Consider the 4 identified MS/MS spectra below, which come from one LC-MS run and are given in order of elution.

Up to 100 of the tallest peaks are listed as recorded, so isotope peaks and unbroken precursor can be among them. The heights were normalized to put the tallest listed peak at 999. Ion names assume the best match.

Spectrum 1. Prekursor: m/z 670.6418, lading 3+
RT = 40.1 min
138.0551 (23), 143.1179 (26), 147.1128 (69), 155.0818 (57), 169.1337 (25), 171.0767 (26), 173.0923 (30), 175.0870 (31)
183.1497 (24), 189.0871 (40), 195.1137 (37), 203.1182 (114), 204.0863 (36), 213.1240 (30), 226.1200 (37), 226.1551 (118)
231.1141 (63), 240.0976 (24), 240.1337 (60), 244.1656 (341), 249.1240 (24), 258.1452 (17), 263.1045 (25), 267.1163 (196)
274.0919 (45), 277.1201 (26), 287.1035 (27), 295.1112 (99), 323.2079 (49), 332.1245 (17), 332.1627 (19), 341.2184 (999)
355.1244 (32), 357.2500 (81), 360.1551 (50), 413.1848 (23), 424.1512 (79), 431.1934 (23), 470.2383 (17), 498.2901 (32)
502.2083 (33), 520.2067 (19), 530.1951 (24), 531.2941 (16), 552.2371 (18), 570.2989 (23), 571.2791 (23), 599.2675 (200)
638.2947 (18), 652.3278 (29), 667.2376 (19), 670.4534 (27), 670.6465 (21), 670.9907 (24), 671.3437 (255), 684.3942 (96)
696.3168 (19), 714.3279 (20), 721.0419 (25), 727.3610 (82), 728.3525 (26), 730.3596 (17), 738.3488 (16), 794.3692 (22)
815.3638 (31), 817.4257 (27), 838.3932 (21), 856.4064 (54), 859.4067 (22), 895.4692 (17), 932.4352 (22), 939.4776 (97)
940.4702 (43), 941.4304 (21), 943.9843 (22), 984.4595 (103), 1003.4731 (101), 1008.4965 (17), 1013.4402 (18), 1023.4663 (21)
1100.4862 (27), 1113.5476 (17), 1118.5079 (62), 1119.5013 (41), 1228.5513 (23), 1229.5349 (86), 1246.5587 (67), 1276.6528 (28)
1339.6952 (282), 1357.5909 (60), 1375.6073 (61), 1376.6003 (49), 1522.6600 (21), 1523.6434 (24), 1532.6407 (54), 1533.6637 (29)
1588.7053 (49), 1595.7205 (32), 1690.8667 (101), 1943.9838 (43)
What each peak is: y3 341.2184, y2 244.1656, int. PKEED 599.2675, a2 267.1163, y2-H2O 226.1551, b2 295.1112, y8 939.4776, b3 424.1512, y1 147.1128, b2-CH4SO 231.1141, b3-CH4SO 360.1551, y3-H2O 323.2079, precursor+++ 670.6465, y6 714.3279, b5 667.2376, int. FEQD 520.2067, y6-H2O 696.3168, y8++ 470.2383
Peptide: M(ox)FEQDFEKPKEEDPPK
Confidence: 0.99
Could also be: none
Modified residues: oxidation on M1
Formula: C89H132N20O31S
Calculated monoisotopic mass: 2008.9088 Da
Precursor error: -2.6 ppm
Organism: Homo sapiens

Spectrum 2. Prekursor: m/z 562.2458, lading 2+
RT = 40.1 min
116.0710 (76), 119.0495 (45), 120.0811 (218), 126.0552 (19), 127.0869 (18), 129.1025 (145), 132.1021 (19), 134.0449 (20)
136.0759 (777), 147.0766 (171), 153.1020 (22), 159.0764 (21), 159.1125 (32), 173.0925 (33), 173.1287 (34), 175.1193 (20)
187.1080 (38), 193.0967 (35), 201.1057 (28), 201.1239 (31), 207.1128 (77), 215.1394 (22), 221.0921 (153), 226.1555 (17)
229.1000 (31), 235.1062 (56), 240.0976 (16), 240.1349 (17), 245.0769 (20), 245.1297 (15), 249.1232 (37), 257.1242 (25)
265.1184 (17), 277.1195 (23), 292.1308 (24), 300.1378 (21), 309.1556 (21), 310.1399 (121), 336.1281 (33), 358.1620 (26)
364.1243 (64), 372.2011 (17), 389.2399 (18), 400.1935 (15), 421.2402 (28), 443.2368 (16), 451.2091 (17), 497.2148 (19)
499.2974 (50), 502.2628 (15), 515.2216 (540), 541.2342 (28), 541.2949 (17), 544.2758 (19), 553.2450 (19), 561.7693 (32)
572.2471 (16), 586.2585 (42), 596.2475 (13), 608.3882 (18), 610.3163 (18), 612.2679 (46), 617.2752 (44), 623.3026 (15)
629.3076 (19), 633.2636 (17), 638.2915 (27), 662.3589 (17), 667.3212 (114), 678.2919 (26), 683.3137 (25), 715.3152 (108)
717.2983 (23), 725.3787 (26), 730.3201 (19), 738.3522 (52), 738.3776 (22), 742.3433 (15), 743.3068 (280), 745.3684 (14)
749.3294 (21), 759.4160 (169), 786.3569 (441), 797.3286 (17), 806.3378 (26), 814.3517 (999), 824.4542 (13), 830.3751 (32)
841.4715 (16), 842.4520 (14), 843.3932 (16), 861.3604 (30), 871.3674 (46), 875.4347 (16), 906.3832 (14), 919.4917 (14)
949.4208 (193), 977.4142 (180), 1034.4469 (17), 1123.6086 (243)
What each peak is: b8 814.3517, imm. Y 136.0759, b5 515.2216, a8 786.3569, a9 949.4208, b9 977.4142, y2 147.0766, int. YG 221.0921, y3 310.1399, int. AY-CO 207.1128, int. AY 235.1062, b6 612.2679, int. YG-CO 193.0967, int. PM 229.1000, int. PM-CO 201.1057, y3-H2O 292.1308, int. PMA 300.1378, int. ED 245.0769, precursor-H2O++ 553.2450, b5-H2O 497.2148, a4 372.2011, b8-NH3 797.3286, b4 400.1935
Peptide: GGREDPMAYGA
Confidence: 0.99
Could also be: none
Modified residues: none
Formula: C46H70N14O17S
Calculated monoisotopic mass: 1122.4764 Da
Precursor error: +0.6 ppm
Organism: Homo sapiens

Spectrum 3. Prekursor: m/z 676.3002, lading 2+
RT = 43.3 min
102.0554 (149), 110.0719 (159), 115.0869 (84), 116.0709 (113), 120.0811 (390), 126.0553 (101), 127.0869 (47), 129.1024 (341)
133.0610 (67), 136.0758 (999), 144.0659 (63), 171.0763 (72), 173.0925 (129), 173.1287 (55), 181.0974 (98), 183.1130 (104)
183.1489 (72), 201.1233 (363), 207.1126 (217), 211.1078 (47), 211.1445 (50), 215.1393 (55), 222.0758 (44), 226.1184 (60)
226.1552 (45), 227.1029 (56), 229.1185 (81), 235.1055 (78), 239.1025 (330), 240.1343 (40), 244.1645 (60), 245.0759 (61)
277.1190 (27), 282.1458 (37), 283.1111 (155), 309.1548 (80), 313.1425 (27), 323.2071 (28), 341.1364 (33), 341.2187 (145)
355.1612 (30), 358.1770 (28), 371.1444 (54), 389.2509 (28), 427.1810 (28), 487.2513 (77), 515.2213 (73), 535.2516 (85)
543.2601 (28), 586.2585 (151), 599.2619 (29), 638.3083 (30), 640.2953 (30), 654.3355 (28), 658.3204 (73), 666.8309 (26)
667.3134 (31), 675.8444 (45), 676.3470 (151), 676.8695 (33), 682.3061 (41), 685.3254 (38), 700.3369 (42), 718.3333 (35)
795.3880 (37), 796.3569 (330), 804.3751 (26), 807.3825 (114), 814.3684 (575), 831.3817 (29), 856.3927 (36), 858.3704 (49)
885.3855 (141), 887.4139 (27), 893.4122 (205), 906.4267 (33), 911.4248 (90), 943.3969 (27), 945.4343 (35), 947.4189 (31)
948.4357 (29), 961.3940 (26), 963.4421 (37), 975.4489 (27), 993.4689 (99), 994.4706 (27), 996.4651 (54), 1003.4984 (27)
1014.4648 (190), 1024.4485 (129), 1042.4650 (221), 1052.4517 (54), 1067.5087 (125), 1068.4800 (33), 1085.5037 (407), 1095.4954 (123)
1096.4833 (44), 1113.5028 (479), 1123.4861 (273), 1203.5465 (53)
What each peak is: imm. Y 136.0758, b8 814.3684, b11 1113.5028, a11 1085.5037, a2 201.1233, b8-H2O 796.3569, y2 239.1025, y11 1123.4861, b10 1042.4650, b9-H2O 893.4122, a10 1014.4648, a1 102.0554, b10-H2O 1024.4485, b11-H2O 1095.4954, b9 911.4248, b2 229.1185, int. ED 245.0759, y10 1052.4517, b2-H2O 211.1078, b11-NH3 1096.4833, b3-H2O 282.1458
Peptide: EVAGGREDPMAYG
Confidence: 0.98
Could also be: none
Modified residues: none
Formula: C56H86N16O21S
Calculated monoisotopic mass: 1350.5874 Da
Precursor error: -1.2 ppm
Organism: Homo sapiens

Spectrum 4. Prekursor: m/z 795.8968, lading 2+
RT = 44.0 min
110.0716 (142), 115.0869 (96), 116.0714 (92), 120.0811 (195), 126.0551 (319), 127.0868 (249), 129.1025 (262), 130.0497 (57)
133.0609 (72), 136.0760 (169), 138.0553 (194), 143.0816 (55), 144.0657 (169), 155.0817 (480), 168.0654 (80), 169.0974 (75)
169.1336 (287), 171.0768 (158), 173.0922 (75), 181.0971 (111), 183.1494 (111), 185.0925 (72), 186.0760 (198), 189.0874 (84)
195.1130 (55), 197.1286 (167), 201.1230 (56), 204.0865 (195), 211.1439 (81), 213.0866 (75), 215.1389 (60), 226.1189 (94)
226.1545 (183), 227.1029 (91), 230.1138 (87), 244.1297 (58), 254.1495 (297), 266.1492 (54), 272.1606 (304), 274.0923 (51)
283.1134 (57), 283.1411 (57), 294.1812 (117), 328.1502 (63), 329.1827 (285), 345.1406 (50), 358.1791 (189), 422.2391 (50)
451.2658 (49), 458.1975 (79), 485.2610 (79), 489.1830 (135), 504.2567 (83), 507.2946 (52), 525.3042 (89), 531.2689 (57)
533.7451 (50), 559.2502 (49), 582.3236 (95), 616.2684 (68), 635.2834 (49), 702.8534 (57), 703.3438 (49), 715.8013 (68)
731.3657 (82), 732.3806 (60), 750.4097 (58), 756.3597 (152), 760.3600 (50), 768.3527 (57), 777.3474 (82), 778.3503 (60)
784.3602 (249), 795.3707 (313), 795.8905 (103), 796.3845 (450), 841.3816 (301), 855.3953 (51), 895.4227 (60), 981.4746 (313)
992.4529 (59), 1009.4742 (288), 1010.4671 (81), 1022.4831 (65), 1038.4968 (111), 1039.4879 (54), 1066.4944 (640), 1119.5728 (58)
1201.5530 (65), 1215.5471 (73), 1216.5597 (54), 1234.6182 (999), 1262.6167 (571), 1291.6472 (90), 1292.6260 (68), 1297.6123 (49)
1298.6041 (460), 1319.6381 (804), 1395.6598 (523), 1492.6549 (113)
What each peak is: a14 1234.6182, b15 1319.6381, b12 1066.4944, b14 1262.6167, a11 981.4746, y3 272.1606, b9 841.3816, y3-H2O 254.1495, b11 1009.4742, y4 329.1827, b8 784.3602, a8 756.3597, a12 1038.4968, y7 582.3236, int. GPA 226.1189, a15 1291.6472, y6 525.3042, b4 458.1975, b6 616.2684, b11-NH3 992.4529, y9 750.4097, int. GPAG 283.1411, int. PAGPV 422.2391, b12++ 533.7451, int. GETG 345.1406, b5 559.2502
Peptide: DRGETGPAGPAGPVGPVG
Confidence: 0.99
Could also be: none
Modified residues: none
Formula: C67H107N21O24
Calculated monoisotopic mass: 1589.7798 Da
Precursor error: -0.5 ppm
Organism: Homo sapiens

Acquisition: The sample was sourced from Homo sapiens. Sample details: material: tooth enamel (archaeological remains). Digestion protocol: none (no protease). The mass spectrometer used for acquisition was Q Exactive.